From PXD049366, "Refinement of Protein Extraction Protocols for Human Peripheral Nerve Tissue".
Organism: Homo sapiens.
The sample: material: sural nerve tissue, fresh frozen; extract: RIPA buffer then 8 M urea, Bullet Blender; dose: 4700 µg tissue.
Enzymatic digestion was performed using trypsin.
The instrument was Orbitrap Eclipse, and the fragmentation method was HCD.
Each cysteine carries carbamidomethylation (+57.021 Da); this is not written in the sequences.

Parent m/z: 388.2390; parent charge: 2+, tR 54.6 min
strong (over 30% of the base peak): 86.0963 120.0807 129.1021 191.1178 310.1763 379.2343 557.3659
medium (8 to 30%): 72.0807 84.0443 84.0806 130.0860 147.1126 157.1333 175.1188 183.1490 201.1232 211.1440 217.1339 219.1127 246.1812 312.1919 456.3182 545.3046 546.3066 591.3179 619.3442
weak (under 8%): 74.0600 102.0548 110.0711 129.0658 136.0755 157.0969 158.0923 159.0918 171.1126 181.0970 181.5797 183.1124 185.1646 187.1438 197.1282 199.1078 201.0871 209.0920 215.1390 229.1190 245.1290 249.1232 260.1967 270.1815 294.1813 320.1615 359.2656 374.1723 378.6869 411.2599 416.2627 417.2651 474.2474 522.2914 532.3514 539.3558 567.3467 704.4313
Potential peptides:
  AFTPLVK (prob. 99%)
Modified residues: none; Theoretical neutral mass: 774.4640 Da; Mass error: -0.7 ppm; Cleavages seen: 6 of 6; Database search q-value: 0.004; Specificity: one end was not made by the enzyme; Residues whose order the peaks leave open: none
Fragment ions:
* 120.0807 = immonium F
* 86.0963 = immonium L/I
* 191.1178 = a2
* 129.1021 = y1-H2O
* 379.2343 = precursor-H2O 2+
* 557.3659 = y5
* 147.1126 = y1
* 72.0807 = immonium V
* 456.3182 = y4
* 84.0806 = immonium K-NH3
* 130.0860 = y1-NH3
* 219.1127 = b2
* 246.1812 = y2
* 211.1440 = int(PL)
* 183.1490 = int(PL-CO)
* 312.1919 = int(TPL)
* 270.1815 = y5-H2O 2+
* 294.1813 = int(TPL-H2O)
* 171.1126 = int(TP-CO)
* 181.0970 = int(TP-H2O)
* 249.1232 = int(FT)
* 199.1078 = int(TP)
* 704.4313 = y6
* 74.0600 = immonium T
* 539.3558 = y5-H2O
* 359.2656 = y3
* 320.1615 = b3
* 411.2599 = int(TPLV)